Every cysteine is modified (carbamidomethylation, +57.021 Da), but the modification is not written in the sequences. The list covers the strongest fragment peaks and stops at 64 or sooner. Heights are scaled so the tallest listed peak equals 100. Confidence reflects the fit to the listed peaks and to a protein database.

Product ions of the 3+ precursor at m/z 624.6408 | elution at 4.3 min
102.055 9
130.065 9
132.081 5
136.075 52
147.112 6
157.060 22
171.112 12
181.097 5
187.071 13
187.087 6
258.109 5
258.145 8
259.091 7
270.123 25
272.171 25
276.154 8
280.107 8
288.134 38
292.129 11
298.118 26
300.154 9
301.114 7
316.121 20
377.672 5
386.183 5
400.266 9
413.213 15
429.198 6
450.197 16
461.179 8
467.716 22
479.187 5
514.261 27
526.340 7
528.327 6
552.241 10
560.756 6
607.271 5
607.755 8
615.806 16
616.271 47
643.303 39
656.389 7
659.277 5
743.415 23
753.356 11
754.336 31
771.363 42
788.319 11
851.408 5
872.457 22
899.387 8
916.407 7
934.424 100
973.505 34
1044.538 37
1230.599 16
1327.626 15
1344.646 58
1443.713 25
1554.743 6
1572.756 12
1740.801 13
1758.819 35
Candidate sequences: {"LGEEVNGEATESQQKPR": "99%"}
PTMs: none | Theoretical neutral mass: 1870.9021 Da | Precursor error: -0.8 ppm | Explained intensity: 39% | Bonds covered: 14 of 16 | Neutral mass: 1870.901 Da | Residues whose order the peaks leave open: G7-E8, P16-R17
Peak annotations:
102.055 9 imm. E
130.065 9 none
132.081 5 none
136.075 52 none
147.112 6 none
157.060 22 none
171.112 12 b2
181.097 5 none
187.071 13 none
187.087 6 none
258.109 5 int(GEA)
258.145 8 none
259.091 7 none
270.123 25 none
272.171 25 y2
276.154 8 none
280.107 8 none
288.134 38 none
292.129 11 none
298.118 26 none
300.154 9 b3
301.114 7 int(NGE)
316.121 20 none
377.672 5 none
386.183 5 none
400.266 9 y3
413.213 15 none
429.198 6 b4
450.197 16 none
461.179 8 none
467.716 22 none
479.187 5 none
514.261 27 y9-NH3²⁺
526.340 7 none
528.327 6 y4
552.241 10 none
560.756 6 none
607.271 5 none
607.755 8 none
615.806 16 y11²⁺
616.271 47 none
643.303 39 none
656.389 7 y5
659.277 5 none
743.415 23 y6
753.356 11 none
754.336 31 none
771.363 42 none
788.319 11 none
851.408 5 y15²⁺
872.457 22 y7
899.387 8 none
916.407 7 none
934.424 100 none
973.505 34 y8
1044.538 37 y9
1230.599 16 y11
1327.626 15 y12-NH3
1344.646 58 y12
1443.713 25 y13
1554.743 6 y14-H2O
1572.756 12 y14
1740.801 13 y16-H2O
1758.819 35 y16

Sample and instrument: Protease: trypsin. Instrument | Orbitrap Fusion Lumos.